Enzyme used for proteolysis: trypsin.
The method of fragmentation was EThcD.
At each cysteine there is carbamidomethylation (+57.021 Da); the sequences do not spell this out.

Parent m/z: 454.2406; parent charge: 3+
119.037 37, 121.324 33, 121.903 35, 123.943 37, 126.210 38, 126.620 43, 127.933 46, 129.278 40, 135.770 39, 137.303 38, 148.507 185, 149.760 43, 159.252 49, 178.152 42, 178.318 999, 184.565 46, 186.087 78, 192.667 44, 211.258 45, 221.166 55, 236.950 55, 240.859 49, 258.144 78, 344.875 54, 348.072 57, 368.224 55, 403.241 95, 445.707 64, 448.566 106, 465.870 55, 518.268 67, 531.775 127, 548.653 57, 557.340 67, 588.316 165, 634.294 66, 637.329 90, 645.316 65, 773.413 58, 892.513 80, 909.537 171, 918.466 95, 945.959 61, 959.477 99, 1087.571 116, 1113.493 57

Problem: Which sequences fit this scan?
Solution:
1. ANIQLDTADKSGK (very high)

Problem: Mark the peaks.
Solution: 186.087 b2 | 403.241 z4 | 448.566 prec-NH3^3+ | 518.268 z5 | 531.775 y10^2+ | 557.340 c5 | 588.316 y11^2+ | 637.329 z12^2+ | 773.413 c7 | 918.466 z9 | 959.477 c9 | 1087.571 c10

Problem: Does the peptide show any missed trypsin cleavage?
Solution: Missed after K10; count 1.

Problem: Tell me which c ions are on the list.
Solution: c5, c7, c9 and c10.